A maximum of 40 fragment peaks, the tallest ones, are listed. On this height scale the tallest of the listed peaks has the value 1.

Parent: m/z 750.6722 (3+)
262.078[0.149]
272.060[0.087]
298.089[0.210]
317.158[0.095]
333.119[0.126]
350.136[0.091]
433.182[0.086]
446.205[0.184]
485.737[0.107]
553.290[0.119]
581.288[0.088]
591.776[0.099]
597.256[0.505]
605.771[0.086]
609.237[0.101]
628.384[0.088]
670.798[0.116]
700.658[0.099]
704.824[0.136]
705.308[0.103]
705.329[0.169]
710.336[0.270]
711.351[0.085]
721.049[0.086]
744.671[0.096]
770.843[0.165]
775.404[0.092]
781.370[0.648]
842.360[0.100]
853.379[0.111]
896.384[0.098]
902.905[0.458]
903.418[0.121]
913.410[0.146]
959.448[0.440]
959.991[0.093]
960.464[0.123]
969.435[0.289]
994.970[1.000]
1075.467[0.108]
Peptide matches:
  TC(+57.02)AIVC(+57.02)HPN(+0.98)GVAGMALSYDGR (prob. 90%)
Modifications: carbamidomethylation on C2, carbamidomethylation on C6 and deamidation on N9
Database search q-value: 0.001
Species: Mus musculus
Order not fixed by the main ion series: T1-C2, P8-V11, G13-M14, S17-R21
Marked peaks:
262.078[0.149] "unknown"
272.060[0.087] "unknown"
298.089[0.210] "unknown"
317.158[0.095] "unknown"
333.119[0.126] "b3"
350.136[0.091] "unknown"
433.182[0.086] "unknown"
446.205[0.184] "b4"
485.737[0.107] "unknown"
553.290[0.119] "unknown"
581.288[0.088] "unknown"
591.776[0.099] "unknown"
597.256[0.505] "y5"
605.771[0.086] "b11++"
609.237[0.101] "unknown"
628.384[0.088] "unknown"
670.798[0.116] "unknown"
700.658[0.099] "unknown"
704.824[0.136] "y14++"
705.308[0.103] "b6"
705.329[0.169] "y14++ M+1"
710.336[0.270] "y6"
711.351[0.085] "unknown"
721.049[0.086] "unknown"
744.671[0.096] "precursor-H2O+++"
770.843[0.165] "b15++"
775.404[0.092] "unknown"
781.370[0.648] "y7"
842.360[0.100] "b7"
853.379[0.111] "y16++"
896.384[0.098] "unknown"
902.905[0.458] "y17++"
903.418[0.121] "unknown"
913.410[0.146] "unknown"
959.448[0.440] "y18++"
959.991[0.093] "unknown"
960.464[0.123] "unknown"
969.435[0.289] "y9"
994.970[1.000] "y19++"
1075.467[0.108] "unknown"

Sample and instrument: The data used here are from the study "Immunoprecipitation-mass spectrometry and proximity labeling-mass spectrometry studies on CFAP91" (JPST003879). Origin (species): Mus musculus. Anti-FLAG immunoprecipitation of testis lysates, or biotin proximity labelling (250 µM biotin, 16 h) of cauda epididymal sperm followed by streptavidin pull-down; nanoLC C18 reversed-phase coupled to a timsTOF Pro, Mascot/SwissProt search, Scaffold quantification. Sample conditions: method: nanoLC-MS/MS, timsTOF Pro. Enzyme used for proteolysis: trypsin.